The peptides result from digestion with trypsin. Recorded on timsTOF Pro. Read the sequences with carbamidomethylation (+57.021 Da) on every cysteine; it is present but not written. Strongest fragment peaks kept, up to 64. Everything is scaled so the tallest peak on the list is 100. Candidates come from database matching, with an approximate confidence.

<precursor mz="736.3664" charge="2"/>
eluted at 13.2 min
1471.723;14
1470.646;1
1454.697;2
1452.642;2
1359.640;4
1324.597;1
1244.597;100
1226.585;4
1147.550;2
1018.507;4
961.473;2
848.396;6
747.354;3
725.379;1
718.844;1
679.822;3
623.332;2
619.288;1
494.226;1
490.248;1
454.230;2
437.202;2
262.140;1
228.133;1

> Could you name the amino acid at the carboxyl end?
Lysine, i.e. K.

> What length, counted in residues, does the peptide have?
Peptide length = 13 residues.

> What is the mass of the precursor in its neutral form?
M = (m/z − 1.00728) × 2 = 1470.718 Da.

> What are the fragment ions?
m/z 262.140: y2
m/z 490.248: y4
m/z 619.288: y5
m/z 747.354: y6
m/z 848.396: y7
m/z 961.473: y8
m/z 1018.507: y9
m/z 1147.550: y10
m/z 1244.597: y11
m/z 679.822: y12 2+
m/z 228.133: b2
m/z 454.230: b4
m/z 725.379: b7
m/z 1226.585: y11-H2O
m/z 437.202: b4-NH3
m/z 494.226: b5-NH3
m/z 1471.723: p

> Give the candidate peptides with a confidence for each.
LNPEGLTQEEVDK - 99%

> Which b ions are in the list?
b2, b4 and b7.

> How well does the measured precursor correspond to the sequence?
The expected m/z is 736.3674, making the error -1.3 ppm.

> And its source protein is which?
Phosphatidylinositol transfer protein SFH5 (SFH5, P47008), residues 38 to 50.

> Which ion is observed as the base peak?
At m/z 1244.597 the ion is y11, which denotes the last 11 residues (PEGLTQEEVDK), charge 1+.